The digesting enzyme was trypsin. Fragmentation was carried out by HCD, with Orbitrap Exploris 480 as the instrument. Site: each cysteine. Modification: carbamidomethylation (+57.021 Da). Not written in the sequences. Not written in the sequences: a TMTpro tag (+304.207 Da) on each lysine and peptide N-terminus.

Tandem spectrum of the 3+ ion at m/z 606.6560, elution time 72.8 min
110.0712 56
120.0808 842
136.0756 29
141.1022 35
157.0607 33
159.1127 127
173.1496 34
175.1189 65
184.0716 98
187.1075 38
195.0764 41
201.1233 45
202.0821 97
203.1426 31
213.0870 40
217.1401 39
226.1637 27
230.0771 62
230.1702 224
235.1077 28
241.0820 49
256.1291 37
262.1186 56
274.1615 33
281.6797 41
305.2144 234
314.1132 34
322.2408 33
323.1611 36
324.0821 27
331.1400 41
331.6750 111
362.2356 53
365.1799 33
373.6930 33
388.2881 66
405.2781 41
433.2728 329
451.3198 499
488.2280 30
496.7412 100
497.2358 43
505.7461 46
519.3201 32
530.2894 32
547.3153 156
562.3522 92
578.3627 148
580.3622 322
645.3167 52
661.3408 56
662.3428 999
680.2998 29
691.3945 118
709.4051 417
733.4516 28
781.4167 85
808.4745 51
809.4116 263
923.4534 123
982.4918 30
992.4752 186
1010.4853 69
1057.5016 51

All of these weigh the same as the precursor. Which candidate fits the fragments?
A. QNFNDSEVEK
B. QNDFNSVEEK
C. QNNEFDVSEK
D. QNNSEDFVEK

QNDFNSVEEK, choice B.

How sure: secure
Interpreted peaks: immonium F (120.08), int. SV-CO (159.11), int. NS-H2O (184.07), int. SV (187.11), int. NS (202.08), y1++ (226.16), int. ND (230.08), int. FN (262.12), y2-H2O++ (281.68), tag ion (305.21), a1 (405.28), b1 (433.27), y1 (451.32), a2 (519.32), b2-NH3 (530.29), b2 (547.32), y2-H2O (562.35), y2 (580.36), b3-NH3 (645.32), b3 (662.34), y3-H2O (691.39), y3 (709.41), a4 (781.42), y4 (808.47), b4 (809.41), b5 (923.45), a6 (982.49), b6-H2O (992.48), b6 (1010.49)